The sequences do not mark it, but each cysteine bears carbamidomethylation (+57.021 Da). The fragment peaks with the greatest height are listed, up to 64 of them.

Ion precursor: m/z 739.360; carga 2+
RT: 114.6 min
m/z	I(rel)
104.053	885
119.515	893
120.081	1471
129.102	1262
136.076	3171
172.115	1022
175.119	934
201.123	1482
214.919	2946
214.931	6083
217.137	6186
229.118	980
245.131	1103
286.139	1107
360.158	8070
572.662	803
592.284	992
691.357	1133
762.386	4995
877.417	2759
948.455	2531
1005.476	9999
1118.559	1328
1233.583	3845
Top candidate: MLDLGADAVQMGTR - 0.99
Monoisotopic mass: 1476.7065 Da
Explained intensity: 73%
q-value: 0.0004
Precursor neutral mass: 1476.705 Da
Interpreted peaks: 104.05 imm(M), 175.12 y1, 201.12 internal LD-CO, 217.14 a2, 229.12 internal LD, 245.13 b2, 286.14 internal DLG, 360.16 b3, 592.28 y5, 691.36 y6, 762.39 y7, 877.42 y8, 948.46 y9, 1005.48 y10, 1118.56 y11, 1233.58 y12

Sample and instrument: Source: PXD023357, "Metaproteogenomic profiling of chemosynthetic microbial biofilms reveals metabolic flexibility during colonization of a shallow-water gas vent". Sample details: organism: microbial mat metagenome (Epsilon- and Gammaproteobacteria); material: filamentous microbial biofilm; setting: shallow-water marine gas vent, about 3 m depth; extract: total protein, Laemmli buffer and urea, in-gel trypsin digest; method: label-free nanoLC-MS/MS, C18, Q Exactive HF, data-dependent acquisition. Cleavage enzyme: trypsin.